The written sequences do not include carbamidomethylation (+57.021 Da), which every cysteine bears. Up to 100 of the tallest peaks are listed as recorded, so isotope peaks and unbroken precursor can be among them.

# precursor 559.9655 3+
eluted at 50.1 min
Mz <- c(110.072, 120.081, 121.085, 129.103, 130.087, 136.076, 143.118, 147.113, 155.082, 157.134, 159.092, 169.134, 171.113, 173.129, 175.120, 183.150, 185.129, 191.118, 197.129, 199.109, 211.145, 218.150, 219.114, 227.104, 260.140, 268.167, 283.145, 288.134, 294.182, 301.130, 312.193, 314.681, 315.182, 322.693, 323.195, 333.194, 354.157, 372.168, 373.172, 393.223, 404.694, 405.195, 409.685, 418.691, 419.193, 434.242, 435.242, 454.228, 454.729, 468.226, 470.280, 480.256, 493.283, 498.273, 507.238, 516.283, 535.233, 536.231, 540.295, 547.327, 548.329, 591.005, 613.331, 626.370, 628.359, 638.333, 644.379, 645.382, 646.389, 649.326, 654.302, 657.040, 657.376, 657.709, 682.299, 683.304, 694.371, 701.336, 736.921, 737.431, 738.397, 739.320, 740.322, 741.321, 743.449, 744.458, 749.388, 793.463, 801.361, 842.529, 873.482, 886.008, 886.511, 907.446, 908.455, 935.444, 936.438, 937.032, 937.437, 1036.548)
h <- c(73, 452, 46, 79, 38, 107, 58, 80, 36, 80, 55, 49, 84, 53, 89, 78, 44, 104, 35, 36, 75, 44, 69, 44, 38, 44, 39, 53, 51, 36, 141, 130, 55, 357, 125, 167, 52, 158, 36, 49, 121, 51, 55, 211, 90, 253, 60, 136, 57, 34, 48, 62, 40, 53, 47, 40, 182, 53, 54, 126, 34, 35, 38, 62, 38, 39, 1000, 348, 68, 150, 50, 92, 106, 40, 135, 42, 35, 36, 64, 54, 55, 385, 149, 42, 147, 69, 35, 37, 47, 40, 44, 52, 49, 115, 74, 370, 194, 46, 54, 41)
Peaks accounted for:
* 147.113 = y1
* 333.194 = y2
* 434.242 = y3
* 547.327 = y4
* 644.379 = y5
* 322.693 = y5(2+)
* 743.449 = y6
* 372.168 = b3
* 535.233 = b4
* 682.299 = b5
* 739.320 = b6
* 418.691 = b7(2+)
* 935.444 = b8
* 468.226 = b8(2+)
* 129.103 = y1-H2O
* 130.087 = y1-NH3
* 315.182 = y2-H2O
* 626.370 = y5-H2O
* 354.157 = b3-H2O
* 409.685 = b7-H2O(2+)
* 507.238 = a4
* 654.302 = a5
* 907.446 = a8
* 155.082 = int GP
* 169.134 = int PV-CO
* 183.150 = int PL-CO
* 197.129 = int PV
* 211.145 = int PL
* 260.140 = int TW-CO
* 288.134 = int TW
* 294.182 = int PLT-H2O
* 301.130 = int HY
* 312.193 = int PLT
* 498.273 = int PLTW
* 110.072 = immonium H
* 120.081 = immonium F
* 136.076 = immonium Y
* 159.092 = immonium W
* 121.085 = immonium F isotope
* 323.195 = y5(2+) isotope
* 373.172 = b3 isotope
* 419.193 = b7(2+) isotope
* 435.242 = y3 isotope
* 536.231 = b4 isotope
* 548.329 = y4 isotope
* 645.382 = y5 isotope
* 646.389 = y5 2nd isotope
* 683.304 = b5 isotope
* 740.322 = b6 isotope
* 741.321 = b6 2nd isotope
* 744.458 = y6 isotope
* 908.455 = a8 isotope
What it could be:
1. SFHYFGPVVPLTWK (0.99)
Chemical formula: C85H116N18O18 | Calculated mass: 1676.8715 Da | Error: +1.9 ppm | Share of listed intensity explained: 69% | Backbone bonds with an ion: 11 of 13 | Protein's organism: Homo sapiens | Measured neutral mass: 1676.875 Da

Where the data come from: Organism: Homo sapiens. Which fragmentation method? HCD.